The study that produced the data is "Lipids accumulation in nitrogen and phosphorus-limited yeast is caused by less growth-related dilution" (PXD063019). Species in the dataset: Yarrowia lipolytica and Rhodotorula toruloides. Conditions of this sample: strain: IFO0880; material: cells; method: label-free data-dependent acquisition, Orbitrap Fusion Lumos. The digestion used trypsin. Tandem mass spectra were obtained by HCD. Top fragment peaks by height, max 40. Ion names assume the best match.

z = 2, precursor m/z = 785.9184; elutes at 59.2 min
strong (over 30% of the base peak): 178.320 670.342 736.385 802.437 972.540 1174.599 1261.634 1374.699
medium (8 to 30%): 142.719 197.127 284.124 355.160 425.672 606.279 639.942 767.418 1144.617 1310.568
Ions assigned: 197.127 [b2] | 670.342 [b7] | 736.385 [y14++] | 802.437 [y7] | 972.540 [y9] | 1174.599 [y11] | 1261.634 [y12] | 1374.699 [y13]
Rank 1: VPLSSN(deam)AVIEENLGK, 0.95
Calculated monoisotopic mass: 1569.8250 Da
Share of listed intensity explained: 53%
Cleavages seen: 7 of 14
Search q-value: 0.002
Stretches of unproven order: S5-N6, I9-K15